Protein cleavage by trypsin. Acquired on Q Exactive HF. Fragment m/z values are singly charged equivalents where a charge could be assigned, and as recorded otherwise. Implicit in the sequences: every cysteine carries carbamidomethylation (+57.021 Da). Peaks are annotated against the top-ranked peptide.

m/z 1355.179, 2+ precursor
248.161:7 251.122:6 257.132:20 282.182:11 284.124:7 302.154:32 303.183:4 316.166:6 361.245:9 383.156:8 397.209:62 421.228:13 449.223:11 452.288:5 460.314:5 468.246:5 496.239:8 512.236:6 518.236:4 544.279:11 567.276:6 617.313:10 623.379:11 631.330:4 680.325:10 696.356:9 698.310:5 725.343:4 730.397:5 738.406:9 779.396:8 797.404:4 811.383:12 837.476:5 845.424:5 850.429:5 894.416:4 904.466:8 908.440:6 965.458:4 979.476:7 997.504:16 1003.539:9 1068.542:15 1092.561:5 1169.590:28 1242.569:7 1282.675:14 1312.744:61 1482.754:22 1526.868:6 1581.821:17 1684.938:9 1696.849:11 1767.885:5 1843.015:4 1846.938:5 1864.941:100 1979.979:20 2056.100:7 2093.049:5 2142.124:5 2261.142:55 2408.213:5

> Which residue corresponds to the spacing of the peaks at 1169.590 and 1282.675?
The step is 113.085; leucine or isoleucine (L/I) has residue mass 113.084 and matches it.

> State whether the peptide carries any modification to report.
Modifications to report: none.

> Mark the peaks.
248.161 y2 +TK; 361.245 y3 +I; 460.314 y4 +V; 623.379 y5 +Y; 738.406 y6 +D; 837.476 y7 +V; 997.504 y8 +C; 1068.542 y9 +A; 1169.590 y10 +T; 1282.675 y11 +L; 1482.754 y13 +EA; 1581.821 y14 +V; 1696.849 y15 +D; 1767.885 y16 +A; 1864.941 y17 +P; 1979.979 y18 +D; 2093.049 y19 +I; 2261.142 y21 +PA; 2408.213 y22 +F; 302.154 b3 +VAM; 449.223 b4 +F; 617.313 b6 +PA; 730.397 b7 +I; 845.424 b8 +D; 1846.938 y17-H2O; 421.228 a4; 282.182 PAI internal; 284.124 DPA internal; 316.166 FPA internal; 397.209 PAID internal; 512.236 PADVE internal

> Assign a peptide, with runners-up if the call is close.
VAMFPAIDPADVEALTACVDYVITK (confident)

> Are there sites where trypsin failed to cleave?
The peptide contains none.

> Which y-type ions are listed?
y2, y3, y4, y5, y6, y7, y8, y9, y10, y11, y13, y14, y15, y16, y17, y18, y19, y21 and y22.

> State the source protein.
Phosphoserine aminotransferase (serC2, A0ABY3Z034), residues 347 to 371.